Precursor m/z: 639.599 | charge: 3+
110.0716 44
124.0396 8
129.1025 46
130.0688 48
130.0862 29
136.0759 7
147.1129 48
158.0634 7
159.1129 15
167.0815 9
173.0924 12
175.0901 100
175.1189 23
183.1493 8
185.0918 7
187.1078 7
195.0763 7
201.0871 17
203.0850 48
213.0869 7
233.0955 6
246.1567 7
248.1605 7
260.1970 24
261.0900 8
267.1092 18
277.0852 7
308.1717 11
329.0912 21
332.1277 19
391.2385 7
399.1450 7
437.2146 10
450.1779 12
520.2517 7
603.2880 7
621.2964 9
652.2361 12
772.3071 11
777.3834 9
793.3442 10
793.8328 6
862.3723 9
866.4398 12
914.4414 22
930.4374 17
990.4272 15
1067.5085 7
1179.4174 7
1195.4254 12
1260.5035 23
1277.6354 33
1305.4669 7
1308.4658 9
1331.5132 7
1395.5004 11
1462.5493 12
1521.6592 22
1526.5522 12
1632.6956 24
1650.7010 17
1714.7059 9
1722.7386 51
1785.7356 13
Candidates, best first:
1) MAEM(+15.99)EEEHHEQEMLK 98%
Modified residues: oxidation on M4; Calculated monoisotopic mass: 1915.7750 Da; Explained intensity: 45%; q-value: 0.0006; Measured neutral mass: 1915.775 Da; Stretches of unproven order: M4-H8, E10-E12
Explained peaks:
147.11  y1+
260.20  y2+
391.24  y3+
777.38  y6+
914.44  y7+
1714.71  y13+
1785.74  y14+
203.09  b2+
332.13  b3+
1526.55  b12+
129.10  y1-H2O+
130.09  y1-NH3+
1521.66  y12-CH4SO+
1650.70  y13-CH4SO+
1462.55  b12-CH4SO+
175.09  a2+
110.07  H immonium

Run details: Species in the dataset: Spodoptera frugiperda and Trichoplusia ni. Sample details: strain: Sf21; material: cells; extract: tryptic peptides, high pH reversed-phase prefractionated; method: MaxQuant Andromeda peak list, HCD FTMS. Cleaved with trypsin. The peak lists were processed by MaxQuant, which moves fragments of known charge to their 1+ m/z.